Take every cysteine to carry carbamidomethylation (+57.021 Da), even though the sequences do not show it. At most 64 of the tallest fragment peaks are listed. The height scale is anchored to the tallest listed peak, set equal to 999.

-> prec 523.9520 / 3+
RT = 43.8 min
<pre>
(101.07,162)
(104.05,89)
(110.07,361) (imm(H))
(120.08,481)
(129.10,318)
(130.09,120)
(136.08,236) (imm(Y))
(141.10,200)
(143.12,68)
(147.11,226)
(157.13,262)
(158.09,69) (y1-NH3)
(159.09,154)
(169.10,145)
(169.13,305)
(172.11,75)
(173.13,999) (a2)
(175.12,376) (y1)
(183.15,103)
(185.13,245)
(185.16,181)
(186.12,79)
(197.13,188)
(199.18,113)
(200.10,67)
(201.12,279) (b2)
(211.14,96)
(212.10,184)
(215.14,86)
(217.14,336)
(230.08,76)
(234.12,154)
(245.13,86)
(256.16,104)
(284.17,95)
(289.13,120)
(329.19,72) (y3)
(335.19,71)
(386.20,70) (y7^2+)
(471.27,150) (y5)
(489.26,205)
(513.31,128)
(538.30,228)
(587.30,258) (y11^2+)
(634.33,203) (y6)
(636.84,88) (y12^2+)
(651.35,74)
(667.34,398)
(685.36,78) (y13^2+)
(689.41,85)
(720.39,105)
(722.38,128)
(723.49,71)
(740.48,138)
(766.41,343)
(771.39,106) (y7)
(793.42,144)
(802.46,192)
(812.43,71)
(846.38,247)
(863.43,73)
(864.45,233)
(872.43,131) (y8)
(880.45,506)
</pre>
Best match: SLPVTSITHYAAPGR - 99%
PTMs: none | Monoisotopic mass: 1568.8311 Da | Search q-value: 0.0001 | From protein: alpha-mannosidase (LOC116306334, A0A6P8J3R6) | Position in protein: 40-54 | Observed mass: 1568.834 Da | Order not shown by the fragments: S1-L2, T5-I7, P13-G14

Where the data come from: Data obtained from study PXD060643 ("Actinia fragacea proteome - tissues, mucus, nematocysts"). In terms of species, the sample is from Actinia fragacea. Digestion was done with trypsin. Spectra from Q Exactive HF.